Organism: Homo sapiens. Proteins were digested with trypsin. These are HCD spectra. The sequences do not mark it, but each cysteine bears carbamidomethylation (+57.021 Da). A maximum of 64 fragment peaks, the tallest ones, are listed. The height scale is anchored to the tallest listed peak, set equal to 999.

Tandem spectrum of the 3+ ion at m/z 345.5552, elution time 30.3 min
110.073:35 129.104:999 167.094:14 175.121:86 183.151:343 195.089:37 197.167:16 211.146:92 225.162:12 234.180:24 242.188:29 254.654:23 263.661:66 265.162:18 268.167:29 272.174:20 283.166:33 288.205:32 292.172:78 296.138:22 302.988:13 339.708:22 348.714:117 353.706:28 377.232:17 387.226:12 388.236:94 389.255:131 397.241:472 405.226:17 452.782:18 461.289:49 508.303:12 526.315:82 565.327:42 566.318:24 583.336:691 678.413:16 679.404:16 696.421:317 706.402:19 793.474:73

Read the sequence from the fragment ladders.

Precursor record: m/z 345.5552 | charge 3+ | neutral mass 1033.644 Da.

y series, C-terminal end first, starting from the mass of water plus a proton (19.018):
y1 175.121: +156.103 = R
y2 288.205: +113.084 = L/I
y3 389.255: +101.050 = T
y4 526.315: +137.060 = H
y5 583.336: +57.021 = G
y6 696.421: +113.085 = L/I
y7 793.474: +97.053 = P
Interval from the last y ion to the full peptide (MH+): 241.18 = a gap that may be K + L/I (this step gives no order)

Sequence with mass gaps: <241.18>PLGHTLR. Leu and Ile weigh the same, so both are written L.

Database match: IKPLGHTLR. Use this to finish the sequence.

Gap 241.18 -> IK (241.179)
Calculated mass 1033.640 Da; observed 1033.644 Da.

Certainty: 0.99
Fragment assignments: y1 (175.121) | y2 (288.205) | y3 (389.255) | y4 (526.315) | y4++ (263.661) | y5 (583.336) | y5++ (292.172) | y6 (696.421) | y6++ (348.714) | y7 (793.474) | y7++ (397.241) | y7+++ (265.162) | y8++ (461.289) | b2 (242.188) | y4-H2O (508.303) | y4-H2O++ (254.654) | y5-H2O (565.327) | y5-H2O++ (283.166) | y6-H2O (678.413) | y6-H2O++ (339.708) | y7-H2O++ (388.236) | b2-NH3 (225.162) | GH-CO internal (167.094) | PL-CO internal (183.151) | GH internal (195.089) | PL internal (211.146) | PLG internal (268.167) | GHT internal (296.138) | PLGH internal (405.226) | immonium H (110.073)